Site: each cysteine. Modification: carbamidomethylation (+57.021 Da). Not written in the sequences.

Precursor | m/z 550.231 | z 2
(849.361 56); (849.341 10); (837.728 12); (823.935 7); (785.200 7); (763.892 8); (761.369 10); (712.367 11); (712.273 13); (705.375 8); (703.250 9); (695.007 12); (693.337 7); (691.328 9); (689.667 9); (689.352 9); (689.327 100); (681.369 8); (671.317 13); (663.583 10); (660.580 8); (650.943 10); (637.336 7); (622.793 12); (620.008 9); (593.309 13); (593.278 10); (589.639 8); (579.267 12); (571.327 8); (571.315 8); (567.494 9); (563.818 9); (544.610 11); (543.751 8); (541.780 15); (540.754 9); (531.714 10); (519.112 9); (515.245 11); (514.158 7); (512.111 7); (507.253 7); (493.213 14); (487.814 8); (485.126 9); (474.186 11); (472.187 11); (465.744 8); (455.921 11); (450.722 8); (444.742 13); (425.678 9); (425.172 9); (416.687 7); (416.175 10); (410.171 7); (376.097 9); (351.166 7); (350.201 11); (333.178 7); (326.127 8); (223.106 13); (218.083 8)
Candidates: {"SYCPVCGEK": 0.98}
Theoretical neutral mass: 1098.4474 Da; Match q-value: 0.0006
Labelled peaks: {"223.106": "a(2)", "333.178": "y(3)", "416.175": "y(7)-H2O 2+", "493.213": "y(4)", "671.317": "y(6)-H2O", "689.327": "y(6)", "849.361": "y(7)"}

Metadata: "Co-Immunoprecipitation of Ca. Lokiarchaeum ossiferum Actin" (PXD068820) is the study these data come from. The material is from Candidatus Lokiarchaeum ossiferum. Conditions of this sample: material: formaldehyde-crosslinked cell lysate; treatment: IgG beads (control); extract: immunoprecipitation, on-bead digest. The protease used was trypsin. MS/MS acquired on timsTOF HT.